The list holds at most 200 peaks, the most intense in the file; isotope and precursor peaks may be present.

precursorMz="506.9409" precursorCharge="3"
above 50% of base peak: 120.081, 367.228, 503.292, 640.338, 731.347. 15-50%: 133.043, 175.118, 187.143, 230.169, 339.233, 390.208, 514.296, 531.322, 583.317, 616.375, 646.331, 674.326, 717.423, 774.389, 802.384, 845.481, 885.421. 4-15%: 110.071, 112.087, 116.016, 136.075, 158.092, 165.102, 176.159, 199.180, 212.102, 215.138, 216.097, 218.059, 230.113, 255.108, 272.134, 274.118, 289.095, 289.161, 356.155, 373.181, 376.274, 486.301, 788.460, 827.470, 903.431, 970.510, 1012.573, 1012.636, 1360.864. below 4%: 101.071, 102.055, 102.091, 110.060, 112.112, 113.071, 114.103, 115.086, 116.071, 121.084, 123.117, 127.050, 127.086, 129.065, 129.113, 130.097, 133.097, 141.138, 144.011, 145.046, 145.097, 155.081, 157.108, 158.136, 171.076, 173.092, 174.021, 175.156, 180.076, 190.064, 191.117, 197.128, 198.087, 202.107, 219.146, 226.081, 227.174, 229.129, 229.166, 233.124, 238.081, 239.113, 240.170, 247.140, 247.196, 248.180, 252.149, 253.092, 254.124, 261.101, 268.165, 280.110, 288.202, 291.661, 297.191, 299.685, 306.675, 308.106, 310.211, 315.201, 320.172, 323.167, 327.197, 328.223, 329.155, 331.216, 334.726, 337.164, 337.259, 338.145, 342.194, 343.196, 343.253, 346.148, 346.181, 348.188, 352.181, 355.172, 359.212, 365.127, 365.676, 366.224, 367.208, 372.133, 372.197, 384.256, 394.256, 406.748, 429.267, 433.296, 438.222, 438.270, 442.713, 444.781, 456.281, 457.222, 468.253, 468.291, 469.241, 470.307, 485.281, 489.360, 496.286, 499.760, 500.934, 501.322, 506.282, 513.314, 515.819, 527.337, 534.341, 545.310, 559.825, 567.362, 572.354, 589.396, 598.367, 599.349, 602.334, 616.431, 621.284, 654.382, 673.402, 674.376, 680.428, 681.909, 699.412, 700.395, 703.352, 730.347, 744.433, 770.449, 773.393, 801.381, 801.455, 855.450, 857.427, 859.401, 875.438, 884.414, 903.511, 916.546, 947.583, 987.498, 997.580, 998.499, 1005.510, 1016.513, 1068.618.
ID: (tmt)-HFC(cam)GATLITNR
Confidence: 0.99
Alternative assignments: none close
PTMs: a TMT 6/10/11-plex tag on the N-terminus and carbamidomethylation on C3 | Molecular formula: C63[13C]4H108N19[15N]O18S | Monoisotopic mass: 1517.7976 Da | Matched intensity: 74% | Protein match: Peptidase S1 domain-containing protein (NEMVEDRAFT_v1g164017, A7RXZ9) | Protein positions: 10-20 | Species: Nematostella vectensis
Marked peaks: 367.228: b1+; 120.081: imm F; 503.292: y4+; 731.347: b4+; 390.208: y3+; 646.331: a3+; 514.296: b2+; 885.421: b6-H2O+; 616.375: y5+; 717.423: y6+; 230.169: intact tag; 133.043: imm C(cam); 175.118: y1+; 674.326: b3+; 802.384: b5+; 339.233: a1+; 187.143: int(TL-CO); 845.481: y8+; 774.389: a5+; 110.071: imm H; 272.134: y2-NH3+; 486.301: a2+; 373.181: y3-NH3+; 215.138: int(TL); 903.431: b6+; 158.092: y1-NH3+; 199.180: int(LI-CO); 788.460: y7+; 289.161: y2+; 216.097: int(TN); 218.059: int(C(cam)G); 212.102: int(GAT-H2O); 112.087: imm R-NH3; 827.470: y8-H2O+; 230.113: int(GAT); 289.095: int(C(cam)GA); 1005.510: y9+; 101.071: int(GA-CO); 485.281: y4-H2O+; 121.084: imm F iso1; 372.197: y3-H2O+; 770.449: y7-H2O+; 699.412: y6-H2O+; 173.092: int(AT); 227.174: int(LI); 197.128: int(TL-H2O); 987.498: y9-H2O+; 703.352: a4+; 700.395: y6-NH3+; 599.349: y5-NH3+; 343.196: int(GATL); 875.438: a6+; 157.108: y1-H2O+; 308.106: int(FC(cam)); 129.065: int(GA); 145.097: int(AT-CO); 328.223: int(TLI); 365.127: int(FC(cam)G); 198.087: int(TN-H2O); 252.149: y4++; 998.499: b7-H2O+; 190.064: int(C(cam)G-CO); 359.212: y6++; 1016.513: b7+; 155.081: int(AT-H2O); 280.110: int(FC(cam)-CO); 429.267: int(TLIT); 129.113: imm R; 310.211: int(TLI-H2O); 598.367: y5-H2O+; 496.286: b2-H2O+; 299.685: y5-H2O++; 499.760: b7-H2O++; 500.934: parent-H2O+++

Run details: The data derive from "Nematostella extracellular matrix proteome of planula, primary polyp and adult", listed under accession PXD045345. Sample from Nematostella vectensis. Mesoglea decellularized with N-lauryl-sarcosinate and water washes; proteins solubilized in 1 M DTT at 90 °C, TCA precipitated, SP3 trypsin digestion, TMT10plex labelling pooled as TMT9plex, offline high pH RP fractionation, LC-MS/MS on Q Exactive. Recorded for this sample: material: decellularized mesoglea (extracellular matrix). Enzymatic digestion was performed using trypsin. Note that the instrument was Q Exactive.